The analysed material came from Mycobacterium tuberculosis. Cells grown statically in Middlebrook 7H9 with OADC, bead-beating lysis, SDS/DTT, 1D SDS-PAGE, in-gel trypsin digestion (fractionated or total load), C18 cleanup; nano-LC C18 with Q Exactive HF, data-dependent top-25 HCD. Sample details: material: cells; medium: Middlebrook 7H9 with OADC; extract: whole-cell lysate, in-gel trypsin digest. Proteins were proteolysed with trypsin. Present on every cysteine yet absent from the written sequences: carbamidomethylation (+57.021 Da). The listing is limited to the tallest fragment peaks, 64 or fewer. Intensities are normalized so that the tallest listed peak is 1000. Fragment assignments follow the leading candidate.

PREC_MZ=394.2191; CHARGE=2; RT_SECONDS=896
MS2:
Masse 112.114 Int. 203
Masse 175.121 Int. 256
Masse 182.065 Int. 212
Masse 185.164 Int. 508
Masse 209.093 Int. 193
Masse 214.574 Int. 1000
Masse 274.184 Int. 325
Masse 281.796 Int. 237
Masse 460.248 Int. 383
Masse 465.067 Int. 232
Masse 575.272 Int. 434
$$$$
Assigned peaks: 175.121 (y(1)+ +R), 274.184 (y(2)+ +V), 460.248 (y(4)+ +DA), 575.272 (y(5)+ +D), 185.164 (a(2)+)
Peptide candidates: {"LVDDAVR": "firm, 99%"}
Chemical formula: C33H58N10O12
Share of listed intensity explained: 48%
Backbone bonds with an ion: 4 of 6
Organism: Mycobacterium tuberculosis
Order not shown by the fragments: L1-V2, D4-A5